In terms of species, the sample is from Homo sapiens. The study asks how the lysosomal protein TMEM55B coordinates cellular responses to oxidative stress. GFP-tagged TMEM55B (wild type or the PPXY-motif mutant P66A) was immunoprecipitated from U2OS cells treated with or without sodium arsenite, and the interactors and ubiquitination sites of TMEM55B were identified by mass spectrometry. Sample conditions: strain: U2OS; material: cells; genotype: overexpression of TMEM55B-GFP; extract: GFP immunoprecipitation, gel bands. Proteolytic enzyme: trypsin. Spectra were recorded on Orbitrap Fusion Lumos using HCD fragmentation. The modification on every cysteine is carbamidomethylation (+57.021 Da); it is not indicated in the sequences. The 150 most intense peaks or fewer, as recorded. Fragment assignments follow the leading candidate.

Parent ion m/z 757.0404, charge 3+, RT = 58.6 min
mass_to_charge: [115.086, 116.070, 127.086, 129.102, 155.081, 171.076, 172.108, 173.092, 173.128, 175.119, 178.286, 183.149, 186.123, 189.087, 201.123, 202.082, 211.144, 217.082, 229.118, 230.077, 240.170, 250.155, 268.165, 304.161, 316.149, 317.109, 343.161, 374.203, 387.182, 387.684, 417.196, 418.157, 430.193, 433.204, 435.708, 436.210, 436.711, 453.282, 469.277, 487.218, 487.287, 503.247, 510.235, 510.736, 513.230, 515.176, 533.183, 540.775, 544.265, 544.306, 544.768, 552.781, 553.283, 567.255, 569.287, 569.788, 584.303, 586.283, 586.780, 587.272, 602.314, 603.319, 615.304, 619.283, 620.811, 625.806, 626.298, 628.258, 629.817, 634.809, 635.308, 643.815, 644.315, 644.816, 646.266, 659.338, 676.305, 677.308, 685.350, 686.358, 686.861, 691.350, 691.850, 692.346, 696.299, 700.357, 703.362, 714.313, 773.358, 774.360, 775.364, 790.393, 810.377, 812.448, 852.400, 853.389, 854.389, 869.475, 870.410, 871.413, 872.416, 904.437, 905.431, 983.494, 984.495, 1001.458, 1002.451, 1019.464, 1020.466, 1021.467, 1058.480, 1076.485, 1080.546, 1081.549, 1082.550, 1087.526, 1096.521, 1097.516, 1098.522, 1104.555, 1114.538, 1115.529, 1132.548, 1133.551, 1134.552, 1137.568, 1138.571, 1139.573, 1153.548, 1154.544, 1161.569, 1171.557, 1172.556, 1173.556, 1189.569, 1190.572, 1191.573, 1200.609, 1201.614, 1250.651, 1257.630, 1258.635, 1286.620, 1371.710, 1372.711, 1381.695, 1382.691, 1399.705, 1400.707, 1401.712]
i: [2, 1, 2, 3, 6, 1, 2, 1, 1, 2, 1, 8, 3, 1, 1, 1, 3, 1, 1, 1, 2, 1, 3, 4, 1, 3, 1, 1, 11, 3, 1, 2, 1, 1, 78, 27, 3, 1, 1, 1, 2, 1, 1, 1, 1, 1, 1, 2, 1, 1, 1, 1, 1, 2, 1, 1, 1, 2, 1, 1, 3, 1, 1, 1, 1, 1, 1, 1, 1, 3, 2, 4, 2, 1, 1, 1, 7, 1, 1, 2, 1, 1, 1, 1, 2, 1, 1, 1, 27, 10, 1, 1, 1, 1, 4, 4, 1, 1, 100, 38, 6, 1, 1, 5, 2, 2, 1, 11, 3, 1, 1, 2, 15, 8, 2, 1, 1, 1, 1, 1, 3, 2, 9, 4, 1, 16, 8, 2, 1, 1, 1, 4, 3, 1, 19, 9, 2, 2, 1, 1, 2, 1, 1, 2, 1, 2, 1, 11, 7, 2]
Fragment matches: y1 = 175.119, y2 = 304.161, y3 = 433.204, y4 = 619.283, y5 = 676.305, y6 = 773.358, y6 2+ = 387.182, y7 = 870.410, y7 2+ = 435.708, y8 = 983.494, y9 = 1080.546, y9 2+ = 540.775, y10 = 1137.568, y10 2+ = 569.287, y11 = 1250.651, b2 = 186.123, b4 = 374.203, b5 = 487.287, b6 = 602.314, b7 = 703.362, b8 = 790.393, b9 = 904.437, b10 = 1019.464, b10 2+ = 510.235, b11 = 1132.548, b12 = 1189.569, b13 = 1286.620, b13 2+ = 643.815, b14 = 1399.705, b14 2+ = 700.357, y7-H2O = 852.400, y7-NH3 = 853.389, b5-H2O = 469.277, b6-H2O = 584.303, b7-H2O = 685.350, b10-H2O = 1001.458, b11-H2O = 1114.538, b12-H2O = 1171.557, b12-H2O 2+ = 586.283, b13-H2O 2+ = 634.809, b14-H2O = 1381.695, b14-H2O 2+ = 691.350, a11 = 1104.555, a12 = 1161.569, a14 = 1371.710, internal GP-CO = 127.086, internal GP = 155.081, internal TS-H2O = 171.076, internal SL-CO = 173.128, internal PL-CO = 183.149, internal TS = 189.087, internal SL = 201.123, internal SN = 202.082, internal PL = 211.144, internal DT = 217.082, internal LD = 229.118, internal ND = 230.077, internal LGP = 268.165, internal SLD = 316.149, internal SND = 317.109, internal NDL = 343.161, internal TSLD = 417.196, internal DTSN = 418.157, internal SNDL = 430.193, internal PPGWE = 567.255, internal PPGWEE = 696.299, y6 2+ isotope = 387.684, y7 2+ isotope = 436.210, y7 2+ 2nd isotope = 436.711, b10 2+ isotope = 510.736, y10 2+ isotope = 569.788, b12-H2O 2+ isotope = 586.780, b6 isotope = 603.319, b13-H2O 2+ isotope = 635.308, b13 2+ isotope = 644.315, b13 2+ 2nd isotope = 644.816, y5 isotope = 677.308, b14-H2O 2+ isotope = 691.850, b14-H2O 2+ 2nd isotope = 692.346, y6 isotope = 774.360, y6 2nd isotope = 775.364, y7-NH3 isotope = 854.389, y7 isotope = 871.413, y7 2nd isotope = 872.416, y8 isotope = 984.495, b10 isotope = 1020.466, b10 2nd isotope = 1021.467, y9 isotope = 1081.549, y9 2nd isotope = 1082.550, b11 isotope = 1133.551, b11 2nd isotope = 1134.552, y10 isotope = 1138.571, y10 2nd isotope = 1139.573, b12-H2O isotope = 1172.556, b12-H2O 2nd isotope = 1173.556, b12 isotope = 1190.572, b12 2nd isotope = 1191.573, a14 isotope = 1372.711, b14-H2O isotope = 1382.691, b14 isotope = 1400.707, b14 2nd isotope = 1401.712
Candidate: GKTSLDTSNDLGPLPPGWEER, firm, 99%
Modified residues: none; Backbone bonds with an ion: 18 of 20; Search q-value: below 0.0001; Protein match: E3 ubiquitin-protein ligase NEDD4 (NEDD4, P46934); Organism: Homo sapiens